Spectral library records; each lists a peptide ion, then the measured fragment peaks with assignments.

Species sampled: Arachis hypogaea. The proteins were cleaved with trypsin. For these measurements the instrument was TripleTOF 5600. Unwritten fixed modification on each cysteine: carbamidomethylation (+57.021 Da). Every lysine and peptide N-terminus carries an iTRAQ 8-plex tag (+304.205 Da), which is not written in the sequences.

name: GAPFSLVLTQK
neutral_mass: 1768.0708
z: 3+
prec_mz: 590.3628
ms2:
- {MZ: 110.071, rel: 0.08}
- {MZ: 136.072, rel: 0.11}
- {MZ: 141.096, rel: 0.08}
- {MZ: 145.099, rel: 0.08}
- {MZ: 159.097, rel: 0.08}
- {MZ: 175.117, rel: 0.13}
- {MZ: 201.179, rel: 0.27}
- {MZ: 201.190, rel: 0.11}
- {MZ: 203.183, rel: 0.11}
- {MZ: 219.194, rel: 0.22}
- {MZ: 221.195, rel: 0.11}
- {MZ: 305.214, rel: 0.11, label: "intact tag"}
- {MZ: 314.153, rel: 0.20}
- {MZ: 362.229, rel: 0.33, label: "b1"}
- {MZ: 362.246, rel: 0.09}
- {MZ: 405.268, rel: 0.17}
- {MZ: 405.285, rel: 0.15}
- {MZ: 430.249, rel: 0.08}
- {MZ: 433.271, rel: 1.00, label: "b2"}
- {MZ: 451.319, rel: 0.64, label: "y1"}
- {MZ: 491.271, rel: 0.07}
- {MZ: 530.330, rel: 0.10, label: "b3"}
- {MZ: 562.350, rel: 0.15, label: "y2-17"}
- {MZ: 579.379, rel: 0.10, label: "y2"}
- {MZ: 677.421, rel: 0.09}
- {MZ: 678.405, rel: 0.11}
- {MZ: 680.413, rel: 0.13}
- {MZ: 680.429, rel: 0.23, label: "y3"}
- {MZ: 746.407, rel: 0.43}
- {MZ: 746.418, rel: 0.08, label: "b5-18"}
- {MZ: 746.434, rel: 0.09}
- {MZ: 764.426, rel: 0.43, label: "b5"}
- {MZ: 793.491, rel: 0.12}
- {MZ: 793.522, rel: 0.10, label: "y4"}
- {MZ: 820.442, rel: 0.11}
- {MZ: 849.512, rel: 0.09, label: "a6"}
- {MZ: 859.480, rel: 0.11}
- {MZ: 877.508, rel: 0.30, label: "b6"}
- {MZ: 877.553, rel: 0.08}
- {MZ: 976.580, rel: 0.11, label: "b7"}
Probability correct: 0.99

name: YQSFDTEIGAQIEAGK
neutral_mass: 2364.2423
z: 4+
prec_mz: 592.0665
ms2:
- {MZ: 101.069, rel: 0.16}
- {MZ: 129.063, rel: 0.20}
- {MZ: 136.074, rel: 0.46, label: "imm Y"}
- {MZ: 141.093, rel: 0.21}
- {MZ: 143.100, rel: 0.27}
- {MZ: 145.102, rel: 0.28}
- {MZ: 175.117, rel: 0.19}
- {MZ: 197.128, rel: 0.16}
- {MZ: 201.180, rel: 0.66}
- {MZ: 203.185, rel: 0.28}
- {MZ: 207.110, rel: 0.16}
- {MZ: 215.138, rel: 0.17}
- {MZ: 219.191, rel: 0.47}
- {MZ: 257.123, rel: 0.20, label: "internal GAQ"}
- {MZ: 305.207, rel: 0.37}
- {MZ: 328.114, rel: 0.16}
- {MZ: 370.210, rel: 0.18}
- {MZ: 442.270, rel: 0.16}
- {MZ: 442.285, rel: 0.25}
- {MZ: 451.312, rel: 0.49, label: "y1"}
- {MZ: 451.329, rel: 0.38}
- {MZ: 468.271, rel: 1.00, label: "b1"}
- {MZ: 508.325, rel: 0.35}
- {MZ: 508.344, rel: 0.57, label: "y2"}
- {MZ: 539.309, rel: 0.17, label: "y8^2"}
- {MZ: 539.327, rel: 0.52}
- {MZ: 562.321, rel: 0.26}
- {MZ: 562.365, rel: 0.17}
- {MZ: 579.372, rel: 0.73, label: "y3"}
- {MZ: 596.332, rel: 0.41, label: "b2"}
- {MZ: 665.354, rel: 0.34, label: "b3-18"}
- {MZ: 683.359, rel: 0.32, label: "b3"}
- {MZ: 708.394, rel: 0.20}
- {MZ: 708.419, rel: 0.36, label: "y4"}
- {MZ: 765.437, rel: 0.17}
- {MZ: 1046.519, rel: 0.15, label: "b6"}
- {MZ: 1131.726, rel: 0.24}
- {MZ: 1157.539, rel: 0.21, label: "b7-18"}
- {MZ: 1175.536, rel: 0.23}
- {MZ: 1175.559, rel: 0.28, label: "b7"}
Probability correct: 0.99